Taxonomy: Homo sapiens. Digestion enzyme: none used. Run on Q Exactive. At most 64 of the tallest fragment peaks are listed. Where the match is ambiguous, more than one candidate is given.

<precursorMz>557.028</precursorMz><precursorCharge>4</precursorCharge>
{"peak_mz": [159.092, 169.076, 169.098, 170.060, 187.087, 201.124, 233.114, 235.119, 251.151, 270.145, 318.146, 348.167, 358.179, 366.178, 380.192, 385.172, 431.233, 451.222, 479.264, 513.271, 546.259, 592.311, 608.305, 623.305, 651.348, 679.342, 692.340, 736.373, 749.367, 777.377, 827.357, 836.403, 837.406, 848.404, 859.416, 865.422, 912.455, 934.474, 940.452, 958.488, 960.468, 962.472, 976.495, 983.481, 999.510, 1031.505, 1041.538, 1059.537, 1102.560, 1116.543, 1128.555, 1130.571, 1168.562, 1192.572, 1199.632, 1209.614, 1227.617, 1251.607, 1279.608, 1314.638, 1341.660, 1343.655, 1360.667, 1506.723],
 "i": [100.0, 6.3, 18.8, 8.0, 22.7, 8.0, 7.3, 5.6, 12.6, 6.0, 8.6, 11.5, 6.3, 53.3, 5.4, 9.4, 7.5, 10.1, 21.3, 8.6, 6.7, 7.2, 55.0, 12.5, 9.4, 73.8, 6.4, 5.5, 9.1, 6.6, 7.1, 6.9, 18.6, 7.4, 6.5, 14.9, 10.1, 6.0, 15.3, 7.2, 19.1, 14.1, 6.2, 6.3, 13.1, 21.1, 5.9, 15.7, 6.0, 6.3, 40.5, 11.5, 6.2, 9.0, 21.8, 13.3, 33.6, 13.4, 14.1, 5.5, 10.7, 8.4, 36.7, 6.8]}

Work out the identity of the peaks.
233.114: y2 +VD; 848.404: y7; 976.495: y8 +K; 1192.572: y10 +TD; 1360.667: y12 +PA; 366.178: b3 +DLH; 479.264: b4 +L; 608.305: b5 +E; 679.342: b6 +A; 865.422: b7 +W; 962.472: b8 +P; 958.488: y8-H2O; 623.305: y11-H2O^2; 348.167: b3-H2O; 1116.543: b10-H2O; 201.124: a2; 651.348: a6; 934.474: a8; 169.098: int PA; 251.151: int LH; 270.145: int PAT; 380.192: int HLE; 385.172: int PATD; 513.271: int PATDK; 159.092: Imm-W

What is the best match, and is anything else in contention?
#1 DLHLEAWPATDKTKQEEVD [90%]

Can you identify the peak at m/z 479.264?
m/z 479.264 represents b4, namely the first 4 residues (DLHL), charge 1+.

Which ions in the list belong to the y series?
y2, y7, y8, y10 and y12.